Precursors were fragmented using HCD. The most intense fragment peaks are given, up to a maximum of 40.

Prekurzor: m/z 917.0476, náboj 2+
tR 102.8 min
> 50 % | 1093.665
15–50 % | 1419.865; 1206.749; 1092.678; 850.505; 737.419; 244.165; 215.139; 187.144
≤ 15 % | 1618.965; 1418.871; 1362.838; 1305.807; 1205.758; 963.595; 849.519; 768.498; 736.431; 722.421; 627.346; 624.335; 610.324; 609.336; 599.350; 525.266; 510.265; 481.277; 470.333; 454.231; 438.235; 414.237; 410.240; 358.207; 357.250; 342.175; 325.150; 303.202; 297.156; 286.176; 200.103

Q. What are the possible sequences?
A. TIAQGGVLPN[+0.9840]IQAVLLPK (highly likely, 95%)

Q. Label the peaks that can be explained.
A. y10 (1093.665), y11 (1206.749), a2 (187.144), y14 (1419.865), b2 (215.139), y2 (244.165), b7-H2O (609.336), internal PN[+0.9840]IQAV (624.335), y13 (1362.838), internal AQ (200.103), b3 (286.176), b7 (627.346), y12 (1305.807), b8-H2O (722.421), internal PN[+0.9840]IQA (525.266), y3 (357.250), b6-H2O (510.265), b5-NH3 (454.231), b7-NH3 (610.324), a7 (599.350), y4 (470.333), b4 (414.237), y16 (1618.965), internal QGGV (342.175), y7 (768.498)

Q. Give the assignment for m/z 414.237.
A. Assignment for m/z 414.237: b4, i.e. the first 4 residues (TIAQ), charge 1+.

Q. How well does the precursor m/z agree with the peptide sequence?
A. The expected m/z is 917.0458, making the error +1.9 ppm.